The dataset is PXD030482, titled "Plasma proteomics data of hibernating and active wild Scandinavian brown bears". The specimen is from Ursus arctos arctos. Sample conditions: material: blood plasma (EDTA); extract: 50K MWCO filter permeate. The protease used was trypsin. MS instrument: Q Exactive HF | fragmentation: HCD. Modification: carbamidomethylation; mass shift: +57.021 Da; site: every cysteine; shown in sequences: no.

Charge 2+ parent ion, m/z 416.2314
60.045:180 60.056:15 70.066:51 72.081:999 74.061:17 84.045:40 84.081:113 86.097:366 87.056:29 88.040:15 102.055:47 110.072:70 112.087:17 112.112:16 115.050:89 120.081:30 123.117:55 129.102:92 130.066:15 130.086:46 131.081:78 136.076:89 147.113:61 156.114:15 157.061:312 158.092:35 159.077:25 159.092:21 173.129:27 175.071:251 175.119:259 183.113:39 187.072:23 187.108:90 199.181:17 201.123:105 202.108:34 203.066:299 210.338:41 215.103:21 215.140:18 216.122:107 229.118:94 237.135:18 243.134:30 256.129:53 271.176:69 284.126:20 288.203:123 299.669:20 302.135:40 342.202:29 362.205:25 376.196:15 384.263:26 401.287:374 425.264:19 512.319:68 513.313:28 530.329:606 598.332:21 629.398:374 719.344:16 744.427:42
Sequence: SDVELLR
Estimated confidence: confident
Molecular formula: C35H62N10O13
Theoretical neutral mass: 830.4498 Da
Precursor mass error: -1.8 ppm
Explained intensity: 73%
Backbone bonds with an ion: 6 of 6
Order not fixed by the main ion series: none
Annotation: y1 at 175.119, y2 at 288.203, y3 at 401.287, y4 at 530.329, y5 at 629.398, y6 at 744.427, b2 at 203.066, b3 at 302.135, y1-NH3 at 158.092, y2-NH3 at 271.176, y3-NH3 at 384.263, y4-H2O at 512.319, b3-H2O at 284.126, a1 at 60.045, a2 at 175.071, int(DV-CO) at 187.108, int(VE-CO) at 201.123, int(DV) at 215.103, int(EL-CO) at 215.140, int(VE) at 229.118, int(EL) at 243.134, int(VEL) at 342.202, V immonium at 72.081, E-H2O immonium at 84.045, L/I immonium at 86.097, D immonium at 88.040, E immonium at 102.055, R-NH3 immonium at 112.087